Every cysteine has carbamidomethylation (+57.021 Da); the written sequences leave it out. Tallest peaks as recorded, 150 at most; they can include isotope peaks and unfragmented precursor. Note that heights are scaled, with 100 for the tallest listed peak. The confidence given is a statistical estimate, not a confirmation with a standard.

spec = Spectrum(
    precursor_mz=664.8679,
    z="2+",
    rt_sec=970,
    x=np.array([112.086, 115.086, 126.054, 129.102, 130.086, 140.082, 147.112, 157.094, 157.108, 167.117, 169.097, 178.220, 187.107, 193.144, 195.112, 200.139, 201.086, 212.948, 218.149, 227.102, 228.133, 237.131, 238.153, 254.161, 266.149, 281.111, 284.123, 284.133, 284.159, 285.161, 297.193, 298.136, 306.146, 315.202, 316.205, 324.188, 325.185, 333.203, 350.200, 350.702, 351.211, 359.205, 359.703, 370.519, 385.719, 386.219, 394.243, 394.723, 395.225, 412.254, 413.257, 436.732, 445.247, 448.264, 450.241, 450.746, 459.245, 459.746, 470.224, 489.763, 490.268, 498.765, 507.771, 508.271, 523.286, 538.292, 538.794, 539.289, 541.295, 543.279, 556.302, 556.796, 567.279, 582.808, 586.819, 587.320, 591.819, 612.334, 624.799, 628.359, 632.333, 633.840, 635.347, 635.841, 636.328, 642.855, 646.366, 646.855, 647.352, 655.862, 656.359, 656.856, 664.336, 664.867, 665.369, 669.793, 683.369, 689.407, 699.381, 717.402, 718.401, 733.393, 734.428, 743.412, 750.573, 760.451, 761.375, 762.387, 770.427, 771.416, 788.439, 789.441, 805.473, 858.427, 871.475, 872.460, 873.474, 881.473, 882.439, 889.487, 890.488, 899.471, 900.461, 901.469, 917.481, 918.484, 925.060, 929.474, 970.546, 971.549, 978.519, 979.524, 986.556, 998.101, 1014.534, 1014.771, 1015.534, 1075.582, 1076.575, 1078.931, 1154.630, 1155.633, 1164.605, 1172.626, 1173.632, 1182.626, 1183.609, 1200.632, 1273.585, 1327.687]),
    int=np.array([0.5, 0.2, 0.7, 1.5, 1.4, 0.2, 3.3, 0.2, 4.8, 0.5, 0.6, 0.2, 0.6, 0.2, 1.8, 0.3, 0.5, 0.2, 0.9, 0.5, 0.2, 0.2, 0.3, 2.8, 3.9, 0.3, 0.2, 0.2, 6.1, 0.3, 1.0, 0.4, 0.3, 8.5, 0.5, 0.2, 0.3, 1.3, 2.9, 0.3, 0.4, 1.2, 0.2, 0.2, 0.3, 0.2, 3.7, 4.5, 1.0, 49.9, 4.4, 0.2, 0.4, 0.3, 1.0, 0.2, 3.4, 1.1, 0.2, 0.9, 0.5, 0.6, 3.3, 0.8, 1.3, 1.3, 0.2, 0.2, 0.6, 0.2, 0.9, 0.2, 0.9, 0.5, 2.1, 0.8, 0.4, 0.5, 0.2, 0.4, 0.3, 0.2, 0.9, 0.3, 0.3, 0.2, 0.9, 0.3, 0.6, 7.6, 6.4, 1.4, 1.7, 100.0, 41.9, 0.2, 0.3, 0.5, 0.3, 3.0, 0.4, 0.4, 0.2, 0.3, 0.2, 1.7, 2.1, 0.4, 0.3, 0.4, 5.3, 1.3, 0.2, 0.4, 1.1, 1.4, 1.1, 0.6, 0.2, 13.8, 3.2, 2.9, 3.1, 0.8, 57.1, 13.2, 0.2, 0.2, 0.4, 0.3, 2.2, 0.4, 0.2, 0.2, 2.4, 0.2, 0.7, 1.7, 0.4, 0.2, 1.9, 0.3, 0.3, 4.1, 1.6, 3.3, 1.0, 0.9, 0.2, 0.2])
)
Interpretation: RPPPPTAAEPPAK
Confidence in the match: near certain
Other contenders: none close
Modifications: none | Formula: C60H97N17O17 | Calculated mass: 1327.7248 Da | Matched intensity: 91% | Bonds covered: 11 of 12 | Observed mass: 1327.721 Da | Order taken from the database: P5-T6
Annotation: immonium R-NH3 = 112.086, y(1)-H2O = 129.102, y(1)-NH3 = 130.086, y(1) = 147.112, internal PP-CO = 167.117, internal PA = 169.097, internal PP = 195.112, y(2)-H2O = 200.139, internal AE = 201.086, y(2) = 218.149, internal EP = 227.102, b(2)-NH3 = 237.131, b(2) = 254.161, internal PPA = 266.149, y(3)-H2O = 297.193, y(3) = 315.202, y(3) isotope = 316.205, b(3)-H2O = 333.203, b(7)-H2O++ = 350.200, b(7)-H2O++ isotope = 350.702, b(3) = 351.211, b(7)++ = 359.205, b(7)++ isotope = 359.703, b(8)-H2O++ = 385.719, b(8)-H2O++ isotope = 386.219, y(4)-H2O = 394.243, b(8)++ = 394.723, b(8)++ isotope = 395.225, y(4) = 412.254, y(4) isotope = 413.257, b(4) = 448.264, b(9)-H2O++ = 450.241, b(9)-H2O++ isotope = 450.746, b(9)++ = 459.245, b(9)++ isotope = 459.746, internal PTAAE = 470.224, y(10)++ = 489.763, internal PPPPT = 490.268, b(10)-H2O++ = 498.765, b(10)++ = 507.771, b(10)++ isotope = 508.271, y(5)-H2O = 523.286, y(11)++ = 538.292, y(11)++ isotope = 538.794, y(5) = 541.295, b(11)++ = 556.302, internal PPTAAE = 567.279, b(12)-H2O++ = 582.808, y(12)++ = 586.819, y(12)++ isotope = 587.320, b(12)++ = 591.819, y(6) = 612.334, b(6)-H2O = 628.359, b(6) = 646.366, precursor-H2O++ = 655.862, precursor-H2O++ isotope = 656.359, precursor-H2O++ 2nd isotope = 656.856, precursor++ = 664.867, precursor++ isotope = 665.369, y(7) = 683.369, a(7) = 689.407, b(7) = 717.402, b(7) isotope = 718.401, b(8)-H2O = 770.427, b(8)-NH3 = 771.416, b(8) = 788.439, b(8) isotope = 789.441, y(9) = 881.473, a(9) = 889.487, a(9) isotope = 890.488, b(9)-H2O = 899.471, b(9)-NH3 = 900.461, b(9)-NH3 isotope = 901.469, b(9) = 917.481, b(9) isotope = 918.484, y(10) = 978.519, y(10) isotope = 979.524, b(10) = 1014.534, b(10) isotope = 1015.534, y(11) = 1075.582, a(12) = 1154.630, a(12) isotope = 1155.633, b(12)-H2O = 1164.605, y(12) = 1172.626, y(12) isotope = 1173.632, b(12) = 1182.626

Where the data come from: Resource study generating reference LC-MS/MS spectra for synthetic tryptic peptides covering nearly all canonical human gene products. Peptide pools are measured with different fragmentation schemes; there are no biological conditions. Conditions of this sample: run type: standard. The experiment used HCD for fragmentation. The peptides are synthetic standards.